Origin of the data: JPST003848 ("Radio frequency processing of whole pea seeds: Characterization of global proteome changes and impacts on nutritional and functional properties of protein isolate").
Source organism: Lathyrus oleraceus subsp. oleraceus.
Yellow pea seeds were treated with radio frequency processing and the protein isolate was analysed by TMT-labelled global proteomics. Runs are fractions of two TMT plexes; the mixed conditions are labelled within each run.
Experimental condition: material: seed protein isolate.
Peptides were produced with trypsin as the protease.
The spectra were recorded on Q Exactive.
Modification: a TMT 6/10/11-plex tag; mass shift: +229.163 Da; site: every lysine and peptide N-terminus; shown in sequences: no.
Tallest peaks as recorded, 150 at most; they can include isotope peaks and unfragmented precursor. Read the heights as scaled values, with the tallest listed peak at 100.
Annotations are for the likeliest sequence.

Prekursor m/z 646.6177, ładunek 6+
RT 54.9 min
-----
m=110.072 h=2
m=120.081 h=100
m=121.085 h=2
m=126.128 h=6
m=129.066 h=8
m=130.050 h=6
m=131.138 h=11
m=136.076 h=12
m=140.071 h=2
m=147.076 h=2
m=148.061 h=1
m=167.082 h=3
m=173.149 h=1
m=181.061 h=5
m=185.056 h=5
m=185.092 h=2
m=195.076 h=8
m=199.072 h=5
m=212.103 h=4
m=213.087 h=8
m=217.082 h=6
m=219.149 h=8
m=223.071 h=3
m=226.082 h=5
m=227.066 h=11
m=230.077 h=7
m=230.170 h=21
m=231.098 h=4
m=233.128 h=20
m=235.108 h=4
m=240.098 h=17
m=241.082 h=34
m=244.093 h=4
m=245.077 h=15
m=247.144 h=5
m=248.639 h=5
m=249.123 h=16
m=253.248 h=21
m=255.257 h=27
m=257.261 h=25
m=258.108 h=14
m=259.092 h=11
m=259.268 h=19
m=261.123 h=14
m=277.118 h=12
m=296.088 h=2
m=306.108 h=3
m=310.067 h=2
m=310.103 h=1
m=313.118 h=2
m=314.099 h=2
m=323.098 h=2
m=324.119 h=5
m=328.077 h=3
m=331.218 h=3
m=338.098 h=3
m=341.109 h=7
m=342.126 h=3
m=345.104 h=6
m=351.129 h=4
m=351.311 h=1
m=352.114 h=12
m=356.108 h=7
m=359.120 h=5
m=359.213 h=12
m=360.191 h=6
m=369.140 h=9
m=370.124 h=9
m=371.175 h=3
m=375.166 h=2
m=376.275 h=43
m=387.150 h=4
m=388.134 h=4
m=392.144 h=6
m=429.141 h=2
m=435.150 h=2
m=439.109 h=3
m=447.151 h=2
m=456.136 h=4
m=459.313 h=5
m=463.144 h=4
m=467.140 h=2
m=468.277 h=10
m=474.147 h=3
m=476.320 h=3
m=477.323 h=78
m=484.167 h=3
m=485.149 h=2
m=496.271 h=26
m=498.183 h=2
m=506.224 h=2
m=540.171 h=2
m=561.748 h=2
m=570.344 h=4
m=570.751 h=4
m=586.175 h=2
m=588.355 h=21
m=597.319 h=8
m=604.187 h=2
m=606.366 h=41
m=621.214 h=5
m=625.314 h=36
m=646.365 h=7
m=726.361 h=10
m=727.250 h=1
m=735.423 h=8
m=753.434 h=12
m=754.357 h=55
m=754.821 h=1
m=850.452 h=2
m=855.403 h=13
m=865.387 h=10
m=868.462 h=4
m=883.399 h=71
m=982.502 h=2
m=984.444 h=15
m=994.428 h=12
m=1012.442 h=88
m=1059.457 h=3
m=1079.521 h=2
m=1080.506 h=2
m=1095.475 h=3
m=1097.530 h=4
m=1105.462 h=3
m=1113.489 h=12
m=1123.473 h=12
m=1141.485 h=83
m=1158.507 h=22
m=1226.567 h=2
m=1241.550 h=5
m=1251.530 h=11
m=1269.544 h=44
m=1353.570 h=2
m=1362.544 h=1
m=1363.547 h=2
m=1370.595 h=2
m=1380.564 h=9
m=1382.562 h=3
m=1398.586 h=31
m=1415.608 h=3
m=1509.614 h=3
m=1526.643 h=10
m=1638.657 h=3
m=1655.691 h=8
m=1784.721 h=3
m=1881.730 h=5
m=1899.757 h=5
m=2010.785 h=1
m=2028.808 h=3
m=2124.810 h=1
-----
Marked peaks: 376.275 -> y(1) +K, 477.323 -> y(2) +T, 606.366 -> y(3) +E, 753.434 -> y(4) +F, 868.462 -> y(5) +D, 982.502 -> y(6) +N, 1097.530 -> y(7) +D, 1226.567 -> y(8) +E, 359.213 -> b(1) +E, 496.271 -> b(2) +H, 248.639 -> b(2)^2, 625.314 -> b(3) +E, 754.357 -> b(4) +E, 883.399 -> b(5) +E, 1012.442 -> b(6) +E, 1141.485 -> b(7) +E, 1269.544 -> b(8) +Q, 1398.586 -> b(9) +E, 1526.643 -> b(10) +Q, 1655.691 -> b(11) +E, 1784.721 -> b(12) +E, 1899.757 -> b(13) +D, 2028.808 -> b(14) +E, 459.313 -> y(2)-H2O, 588.355 -> y(3)-H2O, 735.423 -> y(4)-H2O, 850.452 -> y(5)-H2O, 1079.521 -> y(7)-H2O, 1080.506 -> y(7)-NH3, 865.387 -> b(5)-H2O, 994.428 -> b(6)-H2O, 1123.473 -> b(7)-H2O, 1380.564 -> b(9)-H2O, 1509.614 -> b(10)-NH3, 754.821 -> b(10)-H2O^2, 1638.657 -> b(11)-NH3, 1881.730 -> b(13)-H2O, 2010.785 -> b(14)-H2O, 331.218 -> a(1), 468.277 -> a(2), 597.319 -> a(3), 726.361 -> a(4), 855.403 -> a(5), 984.444 -> a(6), 1113.489 -> a(7), 1241.550 -> a(8), 1370.595 -> a(9), 212.103 -> internal NP, 213.087 -> internal ET-H2O, 217.082 -> internal ED-CO, 219.149 -> internal VF-CO, 226.082 -> internal EN-H2O, 227.066 -> internal ED-H2O, 230.077 -> internal DN, 231.098 -> internal ET, 233.128 -> internal PY-CO, 240.098 -> internal EQ-H2O, 241.082 -> internal EE-H2O, 244.093 -> internal EN, 245.077 -> internal ED, 247.144 -> internal VF, 249.123 -> internal FE-CO, 258.108 -> internal EQ, 259.092 -> internal EE, 261.123 -> internal PY, 277.118 -> internal FE, 341.109 -> internal DEN-H2O, 345.104 -> internal DND, 359.120 -> internal DEN, 360.191 -> internal PYV, 369.140 -> internal EEQ-H2O, 370.124 -> internal EEE-H2O, 375.166 -> internal NPY, 387.150 -> internal EEQ, 388.134 -> internal EEE, 392.144 -> internal FED, 474.147 -> internal EDND, 110.072 -> immonium H, 120.081 -> immonium F, 136.076 -> immonium Y, 230.170 -> tag ion, 126.128 -> tag reporter, 131.138 -> tag reporter, 121.085 -> immonium F iso1
Best match: EHEEEEEQEQEEDENPYVFEDNDFETK (confidence 0.99)
Molecular formula: C159[13C]8H238N36[15N]2O68 | Calculated mass: 3873.6543 Da | Error: +2.1 ppm | Explained intensity: 80% | Bond coverage: 22 of 26 | Precursor neutral mass: 3873.663 Da